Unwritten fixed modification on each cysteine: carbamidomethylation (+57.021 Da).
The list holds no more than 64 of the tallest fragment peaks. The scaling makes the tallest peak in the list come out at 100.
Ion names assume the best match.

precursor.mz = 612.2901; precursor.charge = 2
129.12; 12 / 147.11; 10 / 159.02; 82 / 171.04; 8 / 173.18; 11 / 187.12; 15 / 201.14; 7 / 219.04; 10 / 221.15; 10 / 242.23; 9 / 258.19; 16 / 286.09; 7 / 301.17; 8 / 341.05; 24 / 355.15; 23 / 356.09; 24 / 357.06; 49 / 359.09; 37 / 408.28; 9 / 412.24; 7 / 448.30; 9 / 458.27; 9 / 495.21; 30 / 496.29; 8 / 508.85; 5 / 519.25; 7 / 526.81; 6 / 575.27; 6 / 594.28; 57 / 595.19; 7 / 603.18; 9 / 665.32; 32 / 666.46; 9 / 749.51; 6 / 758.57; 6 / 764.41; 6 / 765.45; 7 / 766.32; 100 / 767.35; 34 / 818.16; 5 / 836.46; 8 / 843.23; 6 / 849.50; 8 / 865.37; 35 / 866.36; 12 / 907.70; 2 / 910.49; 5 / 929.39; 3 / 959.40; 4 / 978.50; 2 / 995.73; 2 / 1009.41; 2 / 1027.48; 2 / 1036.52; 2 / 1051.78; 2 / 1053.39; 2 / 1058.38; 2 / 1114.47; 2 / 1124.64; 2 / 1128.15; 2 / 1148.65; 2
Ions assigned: 766.32 -> y7+ | 159.02 -> immonium W | 594.28 -> y5+ | 359.09 -> b3+ | 865.37 -> y8+ | 767.35 -> y7+ isotope | 665.32 -> y6+ | 495.21 -> y4+ | 341.05 -> b3-H2O+ | 866.36 -> y8+ isotope | 129.12 -> y1-H2O+ | 173.18 -> b2+ | 147.11 -> y1+ | 408.28 -> y3+ | 603.18 -> precursor-H2O++ | 666.46 -> y6+ isotope | 458.27 -> b4+ | 496.29 -> y4+ isotope | 595.19 -> y5+ isotope | 959.40 -> b9-NH3+
Plausible peptides:
#1 GDWVTAVSCTK, probability 99%
Elemental formula: C52H82N14O18S
Calculated mass: 1222.5652 Da
Backbone bonds with an ion: 8 of 10
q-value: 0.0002
Protein: Titin isoform X1 (ttn.2, A0AC58GHF7)
Order taken from the database: G1-D2, C9-T10

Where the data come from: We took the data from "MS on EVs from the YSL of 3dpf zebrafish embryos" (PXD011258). The sample derives from Danio rerio. Sample details: material: extracellular vesicles. Cleavage enzyme: trypsin. Peptides were fragmented with HCD and the spectra were recorded on LTQ Orbitrap. Fragment masses are of low resolution, good to about 0.5 m/z.